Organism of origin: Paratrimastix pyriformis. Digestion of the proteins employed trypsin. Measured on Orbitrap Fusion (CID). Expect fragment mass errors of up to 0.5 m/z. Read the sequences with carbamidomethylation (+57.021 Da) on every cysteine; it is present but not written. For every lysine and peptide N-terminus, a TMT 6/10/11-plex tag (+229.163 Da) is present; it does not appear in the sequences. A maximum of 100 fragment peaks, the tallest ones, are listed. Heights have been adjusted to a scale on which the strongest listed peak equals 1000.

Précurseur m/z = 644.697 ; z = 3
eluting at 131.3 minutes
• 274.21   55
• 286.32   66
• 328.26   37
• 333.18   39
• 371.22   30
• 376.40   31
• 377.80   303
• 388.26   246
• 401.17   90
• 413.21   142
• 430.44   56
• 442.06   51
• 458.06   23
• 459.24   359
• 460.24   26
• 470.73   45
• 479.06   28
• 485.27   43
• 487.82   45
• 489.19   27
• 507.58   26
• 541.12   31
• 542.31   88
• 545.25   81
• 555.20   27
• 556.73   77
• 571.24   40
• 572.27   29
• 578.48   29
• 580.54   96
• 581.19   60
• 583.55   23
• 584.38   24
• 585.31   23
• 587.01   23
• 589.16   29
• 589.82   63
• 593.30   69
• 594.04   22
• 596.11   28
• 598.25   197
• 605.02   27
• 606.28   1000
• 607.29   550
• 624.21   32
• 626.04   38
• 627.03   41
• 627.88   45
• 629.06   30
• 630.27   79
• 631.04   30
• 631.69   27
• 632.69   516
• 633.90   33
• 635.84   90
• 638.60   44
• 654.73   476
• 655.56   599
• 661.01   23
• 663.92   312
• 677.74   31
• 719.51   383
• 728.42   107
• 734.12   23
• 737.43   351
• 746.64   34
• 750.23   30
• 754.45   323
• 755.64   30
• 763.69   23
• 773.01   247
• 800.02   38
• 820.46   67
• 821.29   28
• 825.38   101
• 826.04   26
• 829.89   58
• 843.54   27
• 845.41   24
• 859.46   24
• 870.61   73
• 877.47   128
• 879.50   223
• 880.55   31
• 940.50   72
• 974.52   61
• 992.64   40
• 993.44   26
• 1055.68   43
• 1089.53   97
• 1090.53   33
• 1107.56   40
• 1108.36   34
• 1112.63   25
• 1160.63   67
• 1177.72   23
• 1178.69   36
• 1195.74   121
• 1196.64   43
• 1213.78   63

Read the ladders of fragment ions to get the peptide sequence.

Taking the precursor at m/z 644.697 with its charge of 3+, we get a neutral mass of 1931.069 Da.

y ladder, starting at 19.018 for water plus a proton, read from the C-terminus:
y2 274.21: +255.19 = maybe R + V; order not shown
y3 388.26: +114.05 = N
y4 459.24: +70.98 = A
y5 606.28: +147.04 = F
y6 719.51: +113.23 = L/I
y7 820.46: +100.95 = T
y8 877.47: +57.01 = G
y10 1107.56: +230.09 = maybe D + D, or E + T, or M + V; order not shown
Step from the last y ion to MH+: 824.52 = an unassigned stretch

We read the b series from the N-terminus, starting from a proton (1.007):
b 485.27: +484.26 = maybe R + V, after taking off the terminal +229.16; order not shown
b 542.31: +57.04 = G
b 655.56: +113.25 = L/I
b 754.45: +98.89 = V
b 825.38: +70.93 = A
b 940.50: +115.12 = D
b 1112.63: +172.13 = maybe A + T, or D + G; order not shown

b 940.50 plus y 877.47 differs from the neutral mass plus two protons by 115.11 = D

That gives [gap 484.26]GLVADDGTLFAN[gap 255.19]; these steps do not settle the rest. Read L as L or I.

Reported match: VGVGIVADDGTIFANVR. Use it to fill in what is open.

484.26 Da is [TMT6plex]-VGV, whose residues add up to 484.321.
255.19 Da is VR, whose residues add up to 255.170.
Peptide mass: 1931.068 Da (calculated).

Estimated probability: 99%
Annotated peaks:
274.21	y2+
388.26	y3+
459.24	y4+
606.28	y5+
719.51	y6+
820.46	y7+
877.47	y8+
1107.56	y10+
589.82	y11++
485.27	b3+
542.31	b4+
655.56	b5+
754.45	b6+
377.80	b6++
825.38	b7+
413.21	b7++
940.50	b8+
1112.63	b10+
663.92	b12++
737.43	b13++
773.01	b14++
879.50	b16++
371.22	y3-NH3+
1089.53	y10-H2O+
545.25	y10-H2O++
598.25	b11-H2O++
654.73	b12-H2O++
728.42	b13-H2O++
460.24	y4+ M+1
755.64	b6+ M+1
821.29	y7+ M+1
1108.36	y10+ M+1